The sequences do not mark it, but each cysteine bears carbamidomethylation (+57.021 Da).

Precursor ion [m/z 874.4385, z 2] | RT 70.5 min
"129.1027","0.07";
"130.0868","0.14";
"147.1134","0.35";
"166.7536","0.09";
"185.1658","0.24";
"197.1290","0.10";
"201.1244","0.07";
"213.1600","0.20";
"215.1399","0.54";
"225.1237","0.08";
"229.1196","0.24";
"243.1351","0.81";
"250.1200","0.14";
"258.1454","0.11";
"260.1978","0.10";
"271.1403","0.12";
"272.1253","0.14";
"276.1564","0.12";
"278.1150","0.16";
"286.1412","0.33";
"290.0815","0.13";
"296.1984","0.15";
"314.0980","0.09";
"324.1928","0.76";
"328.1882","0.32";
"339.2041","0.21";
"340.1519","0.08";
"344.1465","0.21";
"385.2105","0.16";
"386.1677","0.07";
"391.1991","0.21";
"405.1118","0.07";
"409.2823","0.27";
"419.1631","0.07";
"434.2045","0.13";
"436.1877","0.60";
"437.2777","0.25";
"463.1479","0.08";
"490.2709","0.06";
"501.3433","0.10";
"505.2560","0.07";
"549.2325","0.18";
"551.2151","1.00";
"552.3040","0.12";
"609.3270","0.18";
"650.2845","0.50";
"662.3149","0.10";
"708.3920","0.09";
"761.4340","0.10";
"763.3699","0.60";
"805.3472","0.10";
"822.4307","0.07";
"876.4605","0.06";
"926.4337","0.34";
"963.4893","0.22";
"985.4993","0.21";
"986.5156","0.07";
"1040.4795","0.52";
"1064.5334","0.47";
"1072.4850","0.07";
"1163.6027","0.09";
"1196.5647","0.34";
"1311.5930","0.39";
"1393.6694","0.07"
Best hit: [Gln->pyro-Glu]-QIVIDGVNYLVDCEK
Assignment confidence: confident, 99%
Chemical formula: C77H122N18O26S
Monoisotopic mass: 1746.8498 Da
Explained intensity: 72%
Source protein: Creatine kinase S-type, mitochondrial (CKMT2, P17540)
Residues: 385-399
Species: Homo sapiens
Neutral mass: 1746.862 Da
Order not shown by the fragments: Q1-I2
Explained peaks:
- 551.2151: y(4)
- 324.1928: b(3)
- 436.1877: y(3)
- 763.3699: y(6)
- 1040.4795: y(8)
- 650.2845: y(5)
- 1311.5930: y(11)
- 147.1134: y(1)
- 926.4337: y(7)
- 1196.5647: y(10)
- 286.1412: internal IDG
- 328.1882: internal VID
- 409.2823: a(4)
- 437.2777: b(4)
- 229.1196: internal ID
- 185.1658: internal IV-CO
- 985.4993: b(9)
- 391.1991: internal NYL
- 213.1600: internal IV
- 609.3270: b(6)
- 278.1150: internal NY
- 385.2105: internal VIDG
- 296.1984: a(3)
- 130.0868: y(1)-NH3
- 272.1253: internal DGV
- 250.1200: internal NY-CO
- 434.2045: internal GVNY
- 290.0815: internal CE
- 271.1403: internal GVN
- 552.3040: b(5)
- 276.1564: y(2)
- 258.1454: y(2)-H2O
- 197.1290: a(2)
- 708.3920: b(7)
- 225.1237: b(2)
- 201.1244: internal ID-CO
- 129.1027: y(1)-H2O
- 419.1631: y(3)-NH3
- 386.1677: internal DGVN
- 405.1118: internal DCE
- 822.4307: b(8)
- 490.2709: internal VNYL

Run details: Derived from Homo sapiens. Recorded for this sample: clinical group: histologically normal; time: adult; material: heart; extract: basic reversed-phase peptide fractionation; method: basic reversed-phase fractionation, LTQ Orbitrap Velos; fraction: 26. The fragmentation method was HCD.